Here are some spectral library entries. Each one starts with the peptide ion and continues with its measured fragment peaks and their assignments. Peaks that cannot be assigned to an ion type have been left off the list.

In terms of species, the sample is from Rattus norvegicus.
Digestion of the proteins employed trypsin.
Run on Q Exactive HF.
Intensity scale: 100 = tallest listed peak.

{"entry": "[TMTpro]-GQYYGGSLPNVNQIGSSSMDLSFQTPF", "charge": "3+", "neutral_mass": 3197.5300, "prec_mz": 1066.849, "moz": [120.081, 136.076, 171.113, 184.108, 199.108, 212.103, 230.113, 243.109, 263.139, 276.134, 305.214, 311.171, 334.107, 363.166, 364.187, 377.181, 425.214, 464.213, 490.294, 553.273, 625.364, 653.358, 666.357, 788.427, 816.422, 873.442, 930.464, 989.502, 999.485, 1017.496, 1102.585, 1112.569, 1130.580, 1341.677, 1440.745, 1554.789, 1665.821, 1682.845, 1777.904, 1795.927], "int": [11, 12, 4, 4, 4, 22, 5, 7, 95, 4, 3, 12, 3, 3, 14, 3, 9, 4, 12, 14, 4, 30, 7, 5, 29, 15, 17, 10, 32, 66, 23, 36, 100, 13, 23, 6, 4, 17, 3, 6], "assignment": ["immonium F", "immonium Y", "int. IG", "int. PN-28", "int. TP", "int. PN", "int. QT", "int. NQ", "y(2)", "int. FQ", "intact tag", "int. PNV", "int. SMD", "int. SFQ", "y(3)", "int. FQT", "int. PNVN", "int. SFQT", "b(2)", "int. PNVNQ", "a(3)", "b(3)", "int. PNVNQI", "a(4)", "b(4)", "b(5)", "b(6)", "a(7)", "b(7)-18", "b(7)", "a(8)", "b(8)-18", "b(8)", "b(10)", "b(11)", "b(12)", "b(13)-17", "b(13)", "b(14)-18", "b(14)"]}
Confidence in the match: very strong, 99%

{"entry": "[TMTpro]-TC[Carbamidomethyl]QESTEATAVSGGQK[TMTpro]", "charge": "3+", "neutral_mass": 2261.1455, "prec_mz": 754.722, "moz": [155.081, 173.092, 213.087, 231.097, 258.108, 284.124, 302.134, 305.214, 406.262, 451.319, 548.282, 562.350, 566.292, 579.378, 619.373, 636.400, 693.421, 694.350, 762.443, 763.430, 780.453, 795.398, 806.365, 823.393, 879.521, 882.429, 892.413, 910.424, 950.558, 983.476, 993.462, 1011.472, 1051.608, 1112.521, 1122.504, 1140.515, 1193.541, 1211.552, 1294.590, 1312.600, 1365.626, 1383.638], "int": [4, 7, 4, 6, 3, 7, 3, 6, 11, 40, 3, 7, 19, 14, 4, 26, 58, 39, 3, 5, 94, 6, 5, 100, 30, 4, 22, 49, 10, 4, 51, 33, 6, 4, 45, 31, 5, 21, 25, 17, 13, 8], "assignment": ["int. AT-18", "int. AT", "int. TE-18", "int. TE", "int. QE", "int. TEA-18", "int. TEA", "intact tag", "b(1)", "y(1)", "b(2)-18", "y(2)-17", "b(2)", "y(2)", "y(3)-17", "y(3)", "y(4)", "b(3)", "y(5)-18", "y(5)-17", "y(5)", "a(4)", "b(4)-17", "b(4)", "y(6)", "a(5)", "b(5)-18", "b(5)", "y(7)", "a(6)", "b(6)-18", "b(6)", "y(8)", "a(7)", "b(7)-18", "b(7)", "b(8)-18", "b(8)", "b(9)-18", "b(9)", "b(10)-18", "b(10)"]}
Confidence in the match: very strong, 99%

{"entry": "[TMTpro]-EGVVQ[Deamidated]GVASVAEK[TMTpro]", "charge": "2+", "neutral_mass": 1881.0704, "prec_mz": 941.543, "moz": [305.214, 406.262, 434.257, 451.319, 491.279, 562.352, 580.362, 590.346, 651.399, 661.420, 689.415, 750.467, 818.457, 837.499, 875.478, 908.538, 946.552, 974.547, 1007.605, 1045.585, 1064.627, 1114.607, 1132.615, 1175.658, 1193.669, 1213.674, 1231.684, 1292.738, 1302.722, 1431.764, 1448.826], "int": [25, 8, 44, 63, 25, 29, 35, 81, 61, 10, 100, 22, 19, 38, 34, 42, 8, 37, 17, 32, 33, 13, 29, 13, 91, 15, 30, 38, 24, 29, 27], "assignment": ["intact tag", "a(1)", "b(1)", "y(1)", "b(2)", "a(3)", "y(2)", "b(3)", "y(3)", "a(4)", "b(4)", "y(4)", "b(5)", "y(5)", "b(6)", "y(6)", "a(7)", "b(7)", "y(7)", "b(8)", "y(8)", "b(9)-18", "b(9)", "y(9)-18", "y(9)", "b(10)-18", "b(10)", "y(10)", "b(11)", "b(12)", "y(12)"]}
Confidence in the match: very strong, 99%

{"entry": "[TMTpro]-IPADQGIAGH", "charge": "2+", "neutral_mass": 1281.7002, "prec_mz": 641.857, "moz": [110.071, 156.077, 186.087, 195.087, 213.098, 244.093, 266.125, 284.124, 284.135, 299.171, 301.114, 305.214, 390.303, 397.219, 412.182, 418.298, 454.241, 469.204, 515.350, 565.272, 582.290, 586.388, 697.326, 701.415, 829.473, 847.405, 865.416, 869.468, 886.495, 971.585, 999.579, 1070.617, 1127.647, 1282.705], "int": [55, 96, 2, 11, 54, 3, 3, 10, 34, 2, 3, 24, 27, 4, 7, 100, 7, 9, 2, 8, 8, 13, 3, 32, 10, 3, 29, 3, 69, 8, 14, 10, 8, 18], "assignment": ["immonium H", "y(1)", "int. QG", "y(2)-18", "y(2)", "int. DQ", "y(3)-18", "int. PAD", "y(3)", "int. QGI", "int. DQG", "intact tag", "a(1)", "y(4)", "int. PADQ", "b(1)", "y(5)", "int. PADQG", "b(2)", "y(6)-17", "int. PADQGI", "b(3)", "y(7)", "b(4)", "b(5)", "y(9)-18", "y(9)", "b(6)-17", "b(6)", "a(7)", "b(7)", "b(8)", "b(9)", "p"]}
Confidence in the match: very strong, 99%

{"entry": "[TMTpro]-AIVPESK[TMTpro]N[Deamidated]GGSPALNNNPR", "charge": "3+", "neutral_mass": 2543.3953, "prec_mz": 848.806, "moz": [175.119, 255.145, 272.172, 305.214, 348.256, 376.251, 461.340, 489.335, 560.409, 588.404, 614.301, 727.383, 814.499, 861.463, 895.472, 982.505, 1039.527, 1079.522, 1096.549, 1194.550, 1211.576, 1333.833, 1448.860, 1631.917, 1643.878, 1649.934, 1730.909, 1818.024, 1931.107, 1939.979, 1957.005, 2056.073, 2169.159], "int": [4, 4, 6, 6, 4, 19, 3, 24, 3, 33, 3, 2, 4, 10, 13, 3, 4, 4, 100, 3, 23, 7, 29, 4, 4, 6, 10, 3, 3, 4, 57, 13, 6], "assignment": ["y(1)", "y(2)-17", "y(2)", "intact tag", "a(1)", "b(1)", "a(2)", "b(2)", "a(3)", "b(3)", "y(5)", "y(6)", "b(5)", "int. PESK[TMTpro]N[Deamidated]", "y(8)", "y(9)", "y(10)", "y(11)-17", "y(11)", "y(12)-17", "y(12)", "b(7)", "b(8)", "b(11)-18", "y(13)", "b(11)", "y(14)", "b(13)", "b(14)", "y(16)-17", "y(16)", "y(17)", "y(18)"]}
Confidence in the match: very strong, 99%